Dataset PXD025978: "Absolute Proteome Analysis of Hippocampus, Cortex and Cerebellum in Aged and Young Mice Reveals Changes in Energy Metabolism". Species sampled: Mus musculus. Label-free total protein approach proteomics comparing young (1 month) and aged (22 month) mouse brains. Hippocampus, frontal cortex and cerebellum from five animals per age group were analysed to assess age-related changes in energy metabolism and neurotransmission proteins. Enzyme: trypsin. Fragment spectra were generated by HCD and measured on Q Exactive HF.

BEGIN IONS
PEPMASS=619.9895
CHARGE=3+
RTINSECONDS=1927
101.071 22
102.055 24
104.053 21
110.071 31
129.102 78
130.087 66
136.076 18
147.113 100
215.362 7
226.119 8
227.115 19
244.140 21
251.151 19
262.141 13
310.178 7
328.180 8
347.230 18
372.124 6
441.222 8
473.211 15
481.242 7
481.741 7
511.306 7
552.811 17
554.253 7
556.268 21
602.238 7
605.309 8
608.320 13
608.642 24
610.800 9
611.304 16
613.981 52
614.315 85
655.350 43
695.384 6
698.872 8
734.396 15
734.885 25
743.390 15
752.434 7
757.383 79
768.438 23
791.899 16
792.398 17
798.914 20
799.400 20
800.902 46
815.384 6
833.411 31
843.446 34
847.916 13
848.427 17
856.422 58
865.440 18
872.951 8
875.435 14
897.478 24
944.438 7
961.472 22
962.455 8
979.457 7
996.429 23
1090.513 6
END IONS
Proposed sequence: QRIQELEQSAREQDK (0.99)
Calculated mass: 1856.9341 Da
Precursor mass error: +6.8 ppm
Share of listed intensity explained: 53%
Bonds covered: 8 of 14
Protein: Vesicle transport protein SEC20 (Bnip1, Q6QD59)
Residues: 56-70
Protein's organism: Mus musculus
Precursor neutral mass: 1856.947 Da
Order not fixed by the main ion series: R2-E5, S9-E12
Peak identities: y1 at 147.113, y2 at 262.141, y7 at 833.411, y8 at 961.472, y8^2 at 481.242, y9 at 1090.513, y14^2 at 865.440, b5 at 655.350, b5^2 at 328.180, b6 at 768.438, b7 at 897.478, b12^2 at 734.885, b13^2 at 798.914, b14^2 at 856.422, y1-18 at 129.102, y1-17 at 130.087, y8-17 at 944.438, b14-17^2 at 847.916, a1 at 101.071, parent-18^3 at 613.981, parent-17^3 at 614.315, imm. E at 102.055, y8^2 isotope at 481.741